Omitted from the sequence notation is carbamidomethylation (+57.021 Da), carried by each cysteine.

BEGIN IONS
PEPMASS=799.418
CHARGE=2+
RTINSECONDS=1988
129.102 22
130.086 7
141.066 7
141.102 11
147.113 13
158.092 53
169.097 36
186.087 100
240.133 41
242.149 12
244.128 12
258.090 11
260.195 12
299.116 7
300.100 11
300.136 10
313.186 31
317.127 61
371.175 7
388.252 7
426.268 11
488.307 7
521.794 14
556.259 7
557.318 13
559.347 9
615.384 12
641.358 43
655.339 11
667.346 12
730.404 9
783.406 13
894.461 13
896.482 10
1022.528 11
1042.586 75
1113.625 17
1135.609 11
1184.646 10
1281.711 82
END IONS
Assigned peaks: y(1)+ +K 147.113, y(2)+ +L 260.195, y(3)+ +Q 388.252, y(5)+ +QV 615.384, y(6)+ +D 730.404, y(9)+ +PSK 1042.586, y(9)++ 521.794, y(10)+ +A 1113.625, y(10)++ 557.318, y(11)+ +A 1184.646, y(12)+ +P 1281.711, y(12)++ 641.358, b(2)+ +NA 186.087, b(3)+ +M 317.127, b(6)+ +PAA 556.259, y(1)-H2O+ 129.102, y(1)-NH3+ 130.086, b(3)-H2O+ 299.116, b(3)-NH3+ 300.100, a(2)+ 158.092, int. PA-CO 141.102, int. PA 169.097, int. PAA 240.133, int. QL 242.149, int. KD 244.128, int. AMP 300.136, int. PSK 313.186, int. AMPA 371.175, int. PSKDQV 655.339
Putative peptide: NAMPAAPSKDQVQLK
Confidence: 99%
Also possible: none close
Modified residues: none
Molecular formula: C68H116N20O22S
Share of listed intensity explained: 87%
Backbone bonds with an ion: 10 of 14
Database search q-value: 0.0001
Source protein: Protein strawberry notch homolog 1 (Sbno1, Q689Z5)
Protein positions: 139-153
Species: Mus musculus
Order taken from the database: N1-A2, P7-K9, Q11-V12

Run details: In terms of species, the sample is from Mus musculus. Protease used: trypsin. Recorded with HCD fragmentation (instrument: Q Exactive HF).